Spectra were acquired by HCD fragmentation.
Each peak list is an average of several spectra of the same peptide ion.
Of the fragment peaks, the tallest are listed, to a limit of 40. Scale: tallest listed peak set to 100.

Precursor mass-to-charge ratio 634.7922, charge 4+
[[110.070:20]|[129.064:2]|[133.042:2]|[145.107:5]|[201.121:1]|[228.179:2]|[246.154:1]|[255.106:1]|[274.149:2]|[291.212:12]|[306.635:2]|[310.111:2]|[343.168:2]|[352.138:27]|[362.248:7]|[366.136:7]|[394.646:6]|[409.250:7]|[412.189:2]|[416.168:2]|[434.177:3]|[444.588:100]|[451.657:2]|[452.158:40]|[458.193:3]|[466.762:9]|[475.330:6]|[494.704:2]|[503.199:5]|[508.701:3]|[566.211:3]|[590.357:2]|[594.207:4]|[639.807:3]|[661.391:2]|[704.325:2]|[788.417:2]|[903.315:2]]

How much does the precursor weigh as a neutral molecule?
Evaluating 4 × (m/z − 1.00728) gives 2535.140 Da.

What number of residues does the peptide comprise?
Residues: 19.

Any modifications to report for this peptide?
Yes, the peptide is modified: an iTRAQ 4-plex tag on the N-terminus, carbamidomethylation on C2, carbamidomethylation on C3, carbamidomethylation on C10 and an iTRAQ 4-plex tag on K19.

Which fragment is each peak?
291.212: y1; 362.248: y2; 475.330: y3; 590.357: y4; 661.391: y5; 409.250: y6++; 466.762: y7++; 639.807: y10++; 704.325: y11++; 274.149: b1; 434.177: b2; 594.207: b3; 366.136: b4++; 394.646: b5++; 903.315: b6; 452.158: b6++; 508.701: b7++; 416.168: b2-H2O; 246.154: a1; 566.211: a3; 310.111: int HGD; 343.168: int DRA; 458.193: int ADDR; 110.070: immonium H; 133.042: immonium C(cam); 145.107: cleaved tag

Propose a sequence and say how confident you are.
[+144.1021]-EC[+57.0215]C[+57.0215]HGDLLEC[+57.0215]ADDRADLAK[+144.1021] (prob. 0.99)

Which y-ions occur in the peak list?
y1, y2, y3, y4, y5, y6, y7, y10 and y11.

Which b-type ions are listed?
b1, b2, b3, b4, b5, b6 and b7.